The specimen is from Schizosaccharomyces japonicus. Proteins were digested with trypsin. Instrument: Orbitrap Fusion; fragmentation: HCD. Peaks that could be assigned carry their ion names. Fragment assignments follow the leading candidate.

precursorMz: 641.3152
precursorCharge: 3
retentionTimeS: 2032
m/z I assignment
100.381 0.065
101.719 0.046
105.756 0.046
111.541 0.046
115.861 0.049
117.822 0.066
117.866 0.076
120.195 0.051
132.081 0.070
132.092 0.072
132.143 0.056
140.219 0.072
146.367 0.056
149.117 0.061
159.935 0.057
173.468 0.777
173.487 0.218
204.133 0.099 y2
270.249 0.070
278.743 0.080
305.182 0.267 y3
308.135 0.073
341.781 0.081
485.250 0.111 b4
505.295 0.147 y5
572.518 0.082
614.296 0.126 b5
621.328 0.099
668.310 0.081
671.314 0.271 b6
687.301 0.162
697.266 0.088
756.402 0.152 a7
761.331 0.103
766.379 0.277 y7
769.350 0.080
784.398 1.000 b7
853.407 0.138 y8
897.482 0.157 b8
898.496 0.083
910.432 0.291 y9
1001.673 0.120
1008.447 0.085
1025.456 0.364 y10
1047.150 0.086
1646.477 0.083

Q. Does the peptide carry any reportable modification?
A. Yes, it has oxidation on M13.

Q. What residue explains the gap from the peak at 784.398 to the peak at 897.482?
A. Gap of 113.084 observed, consistent with residue mass 113.084 for leucine or isoleucine (L/I).

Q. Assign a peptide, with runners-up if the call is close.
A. YLHAEGLIDGSNM(ox)TVTGK
Assignment confidence: 0.99